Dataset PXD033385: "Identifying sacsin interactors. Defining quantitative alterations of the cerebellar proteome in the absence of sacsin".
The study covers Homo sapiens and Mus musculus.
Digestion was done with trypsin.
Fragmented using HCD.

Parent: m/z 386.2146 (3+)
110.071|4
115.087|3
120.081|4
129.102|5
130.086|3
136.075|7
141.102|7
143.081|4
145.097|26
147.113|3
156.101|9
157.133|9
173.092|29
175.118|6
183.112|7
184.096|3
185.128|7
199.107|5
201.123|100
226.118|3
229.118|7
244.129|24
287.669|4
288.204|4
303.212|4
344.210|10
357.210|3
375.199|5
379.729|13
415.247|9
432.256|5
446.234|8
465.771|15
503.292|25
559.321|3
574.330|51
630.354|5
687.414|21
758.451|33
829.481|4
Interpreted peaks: y1 +R = 175.118, y2 +L = 288.204, y4 +SQ = 503.292, y5 +A = 574.330, y5++ = 287.669, y6 +I = 687.414, y6++ = 344.210
Hits: {"GDPVTIASQLR": "almost certain, 99%"}
Calculated mass: 1155.6248 Da; Error: -2.4 ppm; Explained intensity: 24%; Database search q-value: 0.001